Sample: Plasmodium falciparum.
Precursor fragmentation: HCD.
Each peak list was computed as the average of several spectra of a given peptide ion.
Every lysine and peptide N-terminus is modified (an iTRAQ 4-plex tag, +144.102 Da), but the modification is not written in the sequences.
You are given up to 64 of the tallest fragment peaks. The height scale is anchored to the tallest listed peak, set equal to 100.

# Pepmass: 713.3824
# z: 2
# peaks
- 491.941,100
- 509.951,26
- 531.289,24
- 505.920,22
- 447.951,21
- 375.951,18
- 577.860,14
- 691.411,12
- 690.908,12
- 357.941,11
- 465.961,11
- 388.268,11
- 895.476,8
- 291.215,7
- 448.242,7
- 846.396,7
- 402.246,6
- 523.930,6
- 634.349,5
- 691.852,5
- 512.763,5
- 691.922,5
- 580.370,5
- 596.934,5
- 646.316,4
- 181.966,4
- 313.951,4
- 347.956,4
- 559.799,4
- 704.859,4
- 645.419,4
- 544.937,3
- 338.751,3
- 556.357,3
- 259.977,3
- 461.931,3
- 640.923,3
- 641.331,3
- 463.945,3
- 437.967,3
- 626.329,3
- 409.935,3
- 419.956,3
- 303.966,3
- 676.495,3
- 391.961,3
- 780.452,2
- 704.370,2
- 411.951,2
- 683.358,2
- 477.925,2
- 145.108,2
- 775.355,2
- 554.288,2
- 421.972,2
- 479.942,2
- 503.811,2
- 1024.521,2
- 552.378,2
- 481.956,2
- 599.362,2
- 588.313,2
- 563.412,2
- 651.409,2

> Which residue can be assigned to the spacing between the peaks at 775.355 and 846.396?
The gap comes to 71.041. The residue that fits is alanine (A), residue mass 71.037.

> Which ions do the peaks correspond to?
145.108 (cleaved tag); 402.246 (y3); 448.242 (b5 2+); 512.763 (b6 2+); 531.289 (y4); 552.378 (a2); 559.799 (y8 2+); 580.370 (b2); 626.329 (b8 2+); 646.316 (y5); 651.409 (b3); 704.370 (precursor-H2O 2+); 775.355 (y6); 780.452 (b4); 846.396 (y7); 895.476 (b5); 1024.521 (b6)

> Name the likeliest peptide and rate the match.
YKAEDEVQR (confidence 0.99)

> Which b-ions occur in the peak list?
b2, b3, b4, b5, b6 and b8.